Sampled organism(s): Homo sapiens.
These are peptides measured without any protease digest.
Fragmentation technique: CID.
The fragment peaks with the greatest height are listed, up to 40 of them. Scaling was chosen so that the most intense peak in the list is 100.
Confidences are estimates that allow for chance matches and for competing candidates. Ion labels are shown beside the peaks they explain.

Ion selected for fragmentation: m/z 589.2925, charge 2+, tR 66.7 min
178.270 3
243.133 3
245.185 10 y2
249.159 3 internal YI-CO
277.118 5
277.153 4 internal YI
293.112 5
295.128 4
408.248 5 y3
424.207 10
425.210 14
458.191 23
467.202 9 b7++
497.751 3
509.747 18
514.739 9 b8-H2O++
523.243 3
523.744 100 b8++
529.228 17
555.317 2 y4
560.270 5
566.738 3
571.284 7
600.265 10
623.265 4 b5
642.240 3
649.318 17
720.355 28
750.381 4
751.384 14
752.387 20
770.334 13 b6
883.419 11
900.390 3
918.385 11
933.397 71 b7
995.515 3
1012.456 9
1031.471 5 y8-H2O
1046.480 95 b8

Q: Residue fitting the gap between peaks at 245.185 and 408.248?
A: Here the gap is 163.063, a match for tyrosine (Y) with its residue mass of 163.063.

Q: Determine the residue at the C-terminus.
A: Leucine or isoleucine, i.e. L/I.

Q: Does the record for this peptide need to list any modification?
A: None.

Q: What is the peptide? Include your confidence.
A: KYDTDFYIL
Probability correct: 0.99
Another precursor seems to contribute: VYSEVAAYEF/2 at m/z 589.27, with y2 at 295.13; y3 at 458.19; y4 at 529.23; y5 at 600.27; b6 at 649.32; b7 at 720.36; b8 at 883.42; b9 at 1012.46